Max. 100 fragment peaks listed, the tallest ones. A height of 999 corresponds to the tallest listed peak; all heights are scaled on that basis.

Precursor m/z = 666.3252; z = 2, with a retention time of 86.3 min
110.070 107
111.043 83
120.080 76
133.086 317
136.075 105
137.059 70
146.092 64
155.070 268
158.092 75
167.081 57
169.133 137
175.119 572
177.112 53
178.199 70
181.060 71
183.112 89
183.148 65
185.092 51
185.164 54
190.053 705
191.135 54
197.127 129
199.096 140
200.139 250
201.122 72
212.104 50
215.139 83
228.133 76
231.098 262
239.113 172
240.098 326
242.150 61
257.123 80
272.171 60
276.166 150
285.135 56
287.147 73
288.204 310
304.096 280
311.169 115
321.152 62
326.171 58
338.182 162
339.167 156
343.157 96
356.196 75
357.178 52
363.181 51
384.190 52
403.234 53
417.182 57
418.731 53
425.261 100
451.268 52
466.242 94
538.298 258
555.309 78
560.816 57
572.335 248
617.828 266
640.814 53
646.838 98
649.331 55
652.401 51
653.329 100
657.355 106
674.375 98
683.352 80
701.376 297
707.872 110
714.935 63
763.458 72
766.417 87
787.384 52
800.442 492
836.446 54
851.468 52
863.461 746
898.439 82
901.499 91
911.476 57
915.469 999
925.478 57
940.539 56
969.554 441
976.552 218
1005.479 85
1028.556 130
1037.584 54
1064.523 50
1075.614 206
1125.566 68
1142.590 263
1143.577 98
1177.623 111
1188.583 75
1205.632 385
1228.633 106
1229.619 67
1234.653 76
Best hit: [Acetyl]-M[Oxidation]NIDVEFHIR
Confidence in the match: confident, 99%
Chemical formula: C58H90N16O18S; Precursor mass error: +1.4 ppm; Bonds covered: 9 of 9; Protein: Protein FAM91A1 (Fam91a1, Q3UVG3); Protein positions: 1-10; Observed mass: 1330.636 Da; Order taken from the database: none
Ion assignments: 110.070 (immonium H), 120.080 (immonium F), 158.092 (y(1)-NH3), 175.119 (y(1)), 190.053 (b(1)), 240.098 (b(2)-CH4SO), 288.204 (y(2)), 304.096 (b(2)), 417.182 (b(3)), 425.261 (y(3)), 555.309 (y(4)-NH3), 572.335 (y(4)), 701.376 (y(5)), 800.442 (y(6)), 898.439 (y(7)-NH3), 915.469 (y(7)), 1028.556 (y(8)), 1125.566 (y(9)-NH3), 1142.590 (y(9))

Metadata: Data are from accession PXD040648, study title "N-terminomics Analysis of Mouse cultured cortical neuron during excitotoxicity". The origin of the sample is Mus musculus. The study asks which neuronal proteins are proteolytically processed during glutamate-induced excitotoxicity, using N-terminomics (TAILS) on cultured mouse cortical neurons. Untreated neurons and neurons treated with 100 µM glutamate, with or without 20 µM calpeptin, for 30 or 240 min were differentially dimethyl-labelled and combined 1:1, in three biological replicates. These runs appear to be fractions of a calpeptin plus glutamate, 240 min, replicate 3 mix. The enzyme used for digestion was trypsin. How were the spectra acquired? On LTQ Orbitrap, using HCD.